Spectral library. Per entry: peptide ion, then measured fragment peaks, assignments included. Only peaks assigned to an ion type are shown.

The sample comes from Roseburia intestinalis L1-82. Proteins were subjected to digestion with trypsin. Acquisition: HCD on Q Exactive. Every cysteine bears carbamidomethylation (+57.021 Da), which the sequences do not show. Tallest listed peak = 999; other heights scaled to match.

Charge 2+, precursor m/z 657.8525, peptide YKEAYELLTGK
101.108: 15 <imm(K)>, 102.055: 29 <imm(E)>, 129.102: 999 <y1-H2O>, 130.086: 51 <y1-NH3>, 131.082: 29 <TG-CO internal>,
136.076: 212 <imm(Y)>, 147.113: 69 <y1>, 159.076: 28 <TG internal>, 186.123: 27 <y2-H2O>, 187.108: 15 <y2-NH3>,
204.134: 88 <y2>, 215.139: 14 <LT internal>, 227.175: 15 <LL internal>, 235.107: 15 <AY internal>, 240.134: 41 <KE-H2O internal>,
243.134: 15 <EL internal>, 258.145: 17 <KE internal>, 275.139: 34 <b2-NH3>, 292.165: 104 <b2>, 293.113: 26 <YE internal>,
305.182: 143 <y3>, 346.138: 12 <EAY-H2O internal>, 364.150: 28 <EAY internal>, 403.197: 16 <b3-H2O>, 406.197: 20 <YEL internal>,
418.266: 64 <y4>, 421.208: 66 <b3>, 477.234: 22 <AYEL internal>, 492.245: 18 <b4>, 493.193: 23 <EAYE internal>,
531.350: 49 <y5>, 567.806: 24 <y10-NH3 2+>, 576.319: 53 <y10 2+>, 660.390: 27 <y6>, 823.453: 51 <y7>,
894.492: 83 <y8>, 897.432: 14 <b7>, 1005.529: 28 <y9-H2O>, 1023.535: 158 <y9>
Estimated confidence: confident

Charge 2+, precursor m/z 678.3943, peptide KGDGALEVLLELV
102.055: 442 <imm(E)>, 118.086: 354 <y1>, 199.180: 82 <LL-CO internal>, 213.160: 45 <y2-H2O>, 215.139: 278 <LE-CO internal>,
225.123: 64 <LE-H2O internal>, 227.175: 121 <LL internal>, 229.118: 18 <EV internal>, 231.170: 678 <y2>, 243.134: 534 <LE internal>,
244.092: 21 <DGA internal>, 301.114: 29 <GDGA internal>, 301.150: 33 <b3>, 336.171: 25 <b7 2+>, 342.202: 90 <y3-H2O>,
356.217: 135 <LLE internal>, 360.212: 32 <y3>, 385.705: 138 <b8 2+>, 401.213: 18 <a5>, 429.209: 78 <b5>,
442.247: 172 <b9 2+>, 455.286: 46 <y4-H2O>, 498.790: 36 <b10 2+>, 514.300: 29 <a6>, 524.282: 24 <b6-H2O>,
542.293: 126 <b6>, 653.324: 39 <b7-H2O>, 671.335: 314 <b7>, 742.409: 64 <a8>, 752.391: 42 <b8-H2O>,
770.403: 765 <b8>, 855.492: 66 <a9>, 865.475: 52 <b9-H2O>, 883.487: 999 <b9>, 968.582: 36 <a10>,
978.560: 29 <b10-H2O>, 996.571: 393 <b10>, 1097.619: 40 <a11>, 1107.603: 63 <b11-H2O>, 1125.614: 655 <b11>,
1238.700: 37 <b12>
Estimated confidence: confident